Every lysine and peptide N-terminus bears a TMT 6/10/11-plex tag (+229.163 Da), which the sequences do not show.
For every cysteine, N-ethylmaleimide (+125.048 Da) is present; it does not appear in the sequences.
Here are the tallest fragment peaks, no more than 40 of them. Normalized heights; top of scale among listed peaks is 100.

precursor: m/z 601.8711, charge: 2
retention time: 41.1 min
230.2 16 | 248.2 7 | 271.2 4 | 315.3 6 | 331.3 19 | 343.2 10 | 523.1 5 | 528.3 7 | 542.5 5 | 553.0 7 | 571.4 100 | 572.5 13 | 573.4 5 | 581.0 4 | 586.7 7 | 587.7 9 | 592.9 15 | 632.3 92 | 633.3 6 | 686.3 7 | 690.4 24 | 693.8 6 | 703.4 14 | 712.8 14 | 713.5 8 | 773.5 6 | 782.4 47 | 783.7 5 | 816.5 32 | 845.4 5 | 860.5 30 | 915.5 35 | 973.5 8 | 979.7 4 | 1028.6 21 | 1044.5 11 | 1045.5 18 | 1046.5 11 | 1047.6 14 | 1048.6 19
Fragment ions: 571.4: y5, 773.5: y7, 860.5: y8, 343.2: b1, 632.3: b4, 703.4: b5, 816.5: b6, 915.5: b7, 1028.6: b8, 271.2: y2-NH3, 315.3: a1, 592.9: parent-H2O^2, 572.5: y5 M+1, 633.3: b4 M+1
Sequence: LSSDALVLR
Posterior probability: 99%
Modified residues: only the fixed ones; Molecular formula: C50[13C]4H96N13[15N]O16; Share of listed intensity explained: 57%; Bond coverage: 7 of 8; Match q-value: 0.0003; Organism: Mus musculus; Residues whose order the peaks leave open: S3-D4

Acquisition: Sample source (organism): Mus musculus. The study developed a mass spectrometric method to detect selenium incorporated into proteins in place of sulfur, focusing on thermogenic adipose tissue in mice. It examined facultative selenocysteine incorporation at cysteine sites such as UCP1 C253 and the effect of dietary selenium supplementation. The sample was digested using trypsin. Note that the data were acquired on LTQ Orbitrap Velos with CID fragmentation. Expect fragment mass errors of up to 0.5 m/z.